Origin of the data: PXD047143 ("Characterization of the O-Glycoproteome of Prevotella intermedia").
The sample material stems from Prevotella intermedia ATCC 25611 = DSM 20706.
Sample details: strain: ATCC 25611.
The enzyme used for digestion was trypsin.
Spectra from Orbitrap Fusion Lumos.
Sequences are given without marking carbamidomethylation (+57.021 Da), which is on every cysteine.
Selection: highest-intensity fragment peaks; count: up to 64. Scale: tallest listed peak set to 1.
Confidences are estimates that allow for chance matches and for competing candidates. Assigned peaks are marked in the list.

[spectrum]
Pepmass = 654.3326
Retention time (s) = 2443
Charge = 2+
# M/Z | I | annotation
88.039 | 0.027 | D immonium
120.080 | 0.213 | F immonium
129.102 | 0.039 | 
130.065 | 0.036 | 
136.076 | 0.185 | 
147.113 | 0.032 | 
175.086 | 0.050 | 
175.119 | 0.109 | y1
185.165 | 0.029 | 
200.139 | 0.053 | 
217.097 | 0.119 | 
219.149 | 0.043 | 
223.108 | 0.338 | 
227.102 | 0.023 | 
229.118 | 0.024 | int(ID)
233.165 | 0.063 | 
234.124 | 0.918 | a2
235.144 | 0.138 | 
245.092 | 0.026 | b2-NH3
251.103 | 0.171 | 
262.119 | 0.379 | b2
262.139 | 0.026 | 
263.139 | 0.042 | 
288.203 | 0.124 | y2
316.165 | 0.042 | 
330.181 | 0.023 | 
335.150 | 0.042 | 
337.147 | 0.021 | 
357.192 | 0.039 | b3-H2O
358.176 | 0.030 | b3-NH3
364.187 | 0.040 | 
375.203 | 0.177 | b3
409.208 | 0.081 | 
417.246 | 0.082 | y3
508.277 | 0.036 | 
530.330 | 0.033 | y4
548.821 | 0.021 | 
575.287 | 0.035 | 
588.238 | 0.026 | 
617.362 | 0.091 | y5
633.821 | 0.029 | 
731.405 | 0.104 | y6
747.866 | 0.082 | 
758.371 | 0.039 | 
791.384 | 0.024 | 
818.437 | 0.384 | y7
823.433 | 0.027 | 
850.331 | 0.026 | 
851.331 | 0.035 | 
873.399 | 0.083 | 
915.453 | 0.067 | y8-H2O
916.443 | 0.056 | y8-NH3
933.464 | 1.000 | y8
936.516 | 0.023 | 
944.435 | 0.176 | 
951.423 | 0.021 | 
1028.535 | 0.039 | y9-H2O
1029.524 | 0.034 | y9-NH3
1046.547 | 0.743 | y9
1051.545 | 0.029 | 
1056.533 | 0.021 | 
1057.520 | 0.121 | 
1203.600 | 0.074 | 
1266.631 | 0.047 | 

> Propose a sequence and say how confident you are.
NFIDSNSIEIR
Conf.: near certain
Looks chimeric with: SYLADSYVFDK (2+), giving y1 (147.113), b2 (251.103), y2 (262.139), b3 (364.187), y3 (409.208), y4 (508.277), y6 (758.371), y7 (873.399), y8 (944.435), y9 (1057.520)